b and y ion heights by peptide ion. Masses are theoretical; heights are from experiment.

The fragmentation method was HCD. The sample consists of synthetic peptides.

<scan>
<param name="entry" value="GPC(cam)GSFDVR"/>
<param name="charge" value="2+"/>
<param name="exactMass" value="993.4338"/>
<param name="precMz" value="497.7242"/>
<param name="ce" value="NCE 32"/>
<mz>155.081 175.119 274.187 315.112 372.134 389.214 420.687 459.166 469.213 536.283 623.315 680.336 721.261 820.329 840.367 937.420</mz>
<intensity>438 136 999 249 46 72 43 4 253 64 145 669 21 3 699 3</intensity>
<label>"b2+" "y1+" "y2+" "b3+" "b4+" "y3+" "y7++" "b5+" "y8++" "y4+" "y5+" "y6+" "b7+" "b8+" "y7+" "y8+"</label>
</scan>

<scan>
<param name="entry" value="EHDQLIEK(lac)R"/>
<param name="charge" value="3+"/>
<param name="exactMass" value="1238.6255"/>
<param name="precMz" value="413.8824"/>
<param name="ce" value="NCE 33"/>
<mz>175.119 267.109 309.184 375.235 382.136 504.278 510.194 617.362 623.278 730.446</mz>
<intensity>287 209 13 404 150 999 415 307 208 14</intensity>
<label>"y1+" "b2+" "y4++" "y2+" "b3+" "y3+" "b4+" "y4+" "b5+" "y5+"</label>
</scan>

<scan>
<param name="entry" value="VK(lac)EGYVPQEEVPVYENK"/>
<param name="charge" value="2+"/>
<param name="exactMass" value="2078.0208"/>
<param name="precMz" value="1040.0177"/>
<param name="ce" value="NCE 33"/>
<mz>147.113 300.192 429.234 553.262 649.319 749.383 848.451 1106.536</mz>
<intensity>52 362 161 251 159 999 113 130</intensity>
<label>"y1+" "b2+" "b3+" "y4+" "b5+" "y6+" "y7+" "y9+"</label>
</scan>